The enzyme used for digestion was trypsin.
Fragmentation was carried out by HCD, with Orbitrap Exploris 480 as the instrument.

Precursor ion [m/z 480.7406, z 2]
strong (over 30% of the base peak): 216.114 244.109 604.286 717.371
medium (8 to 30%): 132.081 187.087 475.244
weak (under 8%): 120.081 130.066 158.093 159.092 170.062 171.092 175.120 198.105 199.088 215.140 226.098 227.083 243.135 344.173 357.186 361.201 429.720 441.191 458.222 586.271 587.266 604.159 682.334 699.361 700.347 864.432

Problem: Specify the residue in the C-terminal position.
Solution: Arginine, written R.

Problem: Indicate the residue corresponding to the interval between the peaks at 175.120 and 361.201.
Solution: The distance between the peaks is 186.081, which fits the residue mass of tryptophan (W), 186.079.

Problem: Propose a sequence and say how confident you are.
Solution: GWLENWR
How sure: confident, 99%

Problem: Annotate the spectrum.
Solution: y5 (717.37), y4 (604.29), b2 (244.11), a2 (216.11), y3 (475.24), y1 (175.12), immonium W (159.09), y4-H2O (586.27), y2-NH3 (344.17), y3-NH3 (458.22), y2 (361.20), y5-NH3 (700.35), int(LE) (243.14), int(LE-CO) (215.14), y5-H2O (699.36), y4-NH3 (587.27), b2-H2O (226.10), y1-NH3 (158.09)

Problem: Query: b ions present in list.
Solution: b2.